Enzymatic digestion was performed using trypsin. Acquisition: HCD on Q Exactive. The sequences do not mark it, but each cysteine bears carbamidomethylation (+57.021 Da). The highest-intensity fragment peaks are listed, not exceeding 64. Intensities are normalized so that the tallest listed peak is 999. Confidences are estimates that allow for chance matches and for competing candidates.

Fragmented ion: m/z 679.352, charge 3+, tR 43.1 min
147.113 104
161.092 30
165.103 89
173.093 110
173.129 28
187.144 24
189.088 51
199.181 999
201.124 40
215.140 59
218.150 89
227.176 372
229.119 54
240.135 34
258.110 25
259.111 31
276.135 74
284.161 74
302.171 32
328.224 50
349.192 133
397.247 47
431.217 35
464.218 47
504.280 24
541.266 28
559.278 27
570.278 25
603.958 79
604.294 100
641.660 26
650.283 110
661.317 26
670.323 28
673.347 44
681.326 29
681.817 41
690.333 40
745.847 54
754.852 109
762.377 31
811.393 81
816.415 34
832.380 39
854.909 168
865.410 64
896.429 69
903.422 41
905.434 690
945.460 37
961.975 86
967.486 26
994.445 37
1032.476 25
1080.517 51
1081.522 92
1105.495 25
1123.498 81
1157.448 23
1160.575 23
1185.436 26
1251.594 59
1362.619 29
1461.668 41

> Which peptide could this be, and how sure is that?
IITSIEQKEESKGEDMAK (99%)

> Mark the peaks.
{"147.113": "y1", "161.092": "TS-CO internal", "187.144": "IT-CO internal", "189.088": "TS internal", "199.181": "a2", "201.124": "y2-NH3", "215.140": "IT internal", "218.150": "y2", "227.176": "b2", "258.110": "EQ internal", "284.161": "ITS-H2O internal", "302.171": "ITS internal", "328.224": "b3", "349.192": "y3", "397.247": "b4-H2O", "431.217": "TSIE internal", "464.218": "y4", "570.278": "y15³⁺", "603.958": "y16³⁺", "604.294": "y16³⁺ iso1", "650.283": "y6", "673.347": "prec-H2O³⁺", "681.326": "y12-H2O²⁺", "681.817": "y12-NH3²⁺", "690.333": "y12²⁺", "745.847": "y13-H2O²⁺", "754.852": "y13²⁺", "811.393": "y14²⁺", "854.909": "y15²⁺", "865.410": "y8", "896.429": "y16-H2O²⁺", "905.434": "y16²⁺", "945.460": "b17²⁺", "961.975": "y17²⁺", "994.445": "y9", "1105.495": "y10-H2O", "1123.498": "y10", "1251.594": "y11", "1362.619": "y12-NH3"}